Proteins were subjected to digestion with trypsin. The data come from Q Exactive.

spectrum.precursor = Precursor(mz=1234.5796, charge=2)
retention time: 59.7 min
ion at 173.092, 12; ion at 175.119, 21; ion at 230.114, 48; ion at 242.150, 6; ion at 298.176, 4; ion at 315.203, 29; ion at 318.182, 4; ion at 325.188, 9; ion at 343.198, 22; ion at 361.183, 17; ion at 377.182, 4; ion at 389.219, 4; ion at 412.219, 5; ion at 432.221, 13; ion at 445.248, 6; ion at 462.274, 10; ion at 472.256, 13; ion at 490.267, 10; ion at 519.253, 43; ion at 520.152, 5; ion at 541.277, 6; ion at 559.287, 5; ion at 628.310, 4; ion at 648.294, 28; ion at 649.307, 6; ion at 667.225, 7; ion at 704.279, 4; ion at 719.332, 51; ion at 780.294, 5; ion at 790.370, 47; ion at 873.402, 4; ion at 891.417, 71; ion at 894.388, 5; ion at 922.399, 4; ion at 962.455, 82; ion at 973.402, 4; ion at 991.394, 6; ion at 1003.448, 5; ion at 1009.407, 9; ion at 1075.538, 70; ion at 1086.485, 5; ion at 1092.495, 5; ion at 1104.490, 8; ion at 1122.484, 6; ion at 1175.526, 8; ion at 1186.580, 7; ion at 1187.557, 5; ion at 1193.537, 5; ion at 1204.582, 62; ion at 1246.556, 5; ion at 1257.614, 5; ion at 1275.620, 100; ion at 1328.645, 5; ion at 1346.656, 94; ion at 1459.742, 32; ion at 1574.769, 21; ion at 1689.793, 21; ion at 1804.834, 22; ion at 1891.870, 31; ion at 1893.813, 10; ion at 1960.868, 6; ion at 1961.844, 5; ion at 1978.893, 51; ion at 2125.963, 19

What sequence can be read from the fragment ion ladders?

The 2+ precursor at m/z 1234.5796 corresponds to a neutral mass of 2467.145 Da.

For the y series, read from the C-terminus and start from water plus a proton (19.018):
y1 175.119: +156.101 = R
y 361.183: +186.064 = a gap that fits W, or A + D, or E + G (order open)
y 432.221: +71.038 = A
y 519.253: +87.032 = S
y 648.294: +129.041 = E
y 719.332: +71.038 = A
y 790.370: +71.038 = A
y 891.417: +101.047 = T
y 962.455: +71.038 = A
y 1075.538: +113.083 = L/I
y 1204.582: +129.044 = E
y 1275.620: +71.038 = A
y 1346.656: +71.036 = A
y 1459.742: +113.086 = L/I
y 1574.769: +115.027 = D
y 1689.793: +115.024 = D
y 1804.834: +115.041 = D
y 1891.870: +87.036 = S
y 1978.893: +87.023 = S
y 2125.963: +147.070 = F
Subtract the last y ion from the whole peptide (MH+): 342.19 = a gap that fits R + W (order open)

b-ion ladder, read starting at the N-terminus, from a single proton (1.007):
b2 173.092: +172.085 = a gap that fits A + T (order open)
b3 230.114: +57.022 = G
b4 343.198: +113.084 = L/I
b5 490.267: +147.069 = F
b 894.388: +404.121 = an unread stretch
b 1009.407: +115.019 = D
b 1193.537: +184.130 = a gap that fits A + L/I (order open)

Putting the steps together: [gap 172.085]GLFSSDDDLAAELATAAESA[gap 186.064]R. This is not a full sequence. Mass does not tell L from I, so L stands for either.

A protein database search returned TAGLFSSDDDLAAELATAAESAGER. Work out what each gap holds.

TA weighs 172.085, for the gap of 172.085.
GE weighs 186.064, for the gap of 186.064.
The peptide's calculated mass is 2467.135 Da.

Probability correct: 0.99
Fragment annotation: 175.119 [y1], 361.183 [y3], 432.221 [y4], 519.253 [y5], 648.294 [y6], 719.332 [y7], 790.370 [y8], 891.417 [y9], 962.455 [y10], 1075.538 [y11], 1204.582 [y12], 1275.620 [y13], 1346.656 [y14], 1459.742 [y15], 1574.769 [y16], 1689.793 [y17], 1804.834 [y18], 1891.870 [y19], 1978.893 [y20], 2125.963 [y21], 173.092 [b2], 230.114 [b3], 343.198 [b4], 490.267 [b5], 894.388 [b9], 1009.407 [b10], 1193.537 [b12], 873.402 [y9-18], 1186.580 [y12-18], 1187.557 [y12-17], 1257.614 [y13-18], 1328.645 [y14-18], 1960.868 [y20-18], 1961.844 [y20-17], 325.188 [b4-18], 472.256 [b5-18], 559.287 [b6-18], 991.394 [b10-18], 1104.490 [b11-18], 1175.526 [b12-18], 1246.556 [b13-18], 315.203 [a4], 462.274 [a5], 242.150 [int AGL], 318.182 [int GLF], 389.219 [int AGLF]